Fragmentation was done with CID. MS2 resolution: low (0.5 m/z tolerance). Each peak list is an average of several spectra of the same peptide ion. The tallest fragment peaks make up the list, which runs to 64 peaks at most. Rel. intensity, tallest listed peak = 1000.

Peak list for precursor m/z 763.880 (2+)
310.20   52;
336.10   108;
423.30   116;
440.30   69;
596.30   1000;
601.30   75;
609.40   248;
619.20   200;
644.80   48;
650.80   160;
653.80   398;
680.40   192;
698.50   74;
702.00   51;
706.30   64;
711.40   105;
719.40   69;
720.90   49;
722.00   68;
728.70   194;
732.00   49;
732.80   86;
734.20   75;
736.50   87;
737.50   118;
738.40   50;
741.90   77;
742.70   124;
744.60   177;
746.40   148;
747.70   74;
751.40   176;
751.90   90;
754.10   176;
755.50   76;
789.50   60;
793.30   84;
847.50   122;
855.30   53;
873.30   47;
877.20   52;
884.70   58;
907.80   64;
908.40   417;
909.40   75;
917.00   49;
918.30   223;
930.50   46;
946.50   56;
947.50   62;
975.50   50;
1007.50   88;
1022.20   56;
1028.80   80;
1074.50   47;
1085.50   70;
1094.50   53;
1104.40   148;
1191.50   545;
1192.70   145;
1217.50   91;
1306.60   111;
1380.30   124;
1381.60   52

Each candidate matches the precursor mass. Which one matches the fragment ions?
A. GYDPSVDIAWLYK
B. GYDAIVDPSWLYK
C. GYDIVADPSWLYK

(A)
Matched b and y ions per candidate: 20 for A, 17 for B and 16 for C.

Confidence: 0.99
Matched peaks:
- 596.30: y10 2+
- 1191.50: y10
- 908.40: y7
- 653.80: y11 2+
- 609.40: y4
- 918.30: b9
- 619.20: b6
- 680.40: y5
- 1104.40: b10
- 1192.70: y10 iso1
- 847.50: b8
- 423.30: y3
- 1306.60: y11
- 336.10: b3
- 1217.50: b11
- 1007.50: y8
- 793.30: y6
- 601.30: b6-H2O
- 734.20: b7
- 909.40: y7 iso1
- 706.30: a7
- 1094.50: y9
- 310.20: y2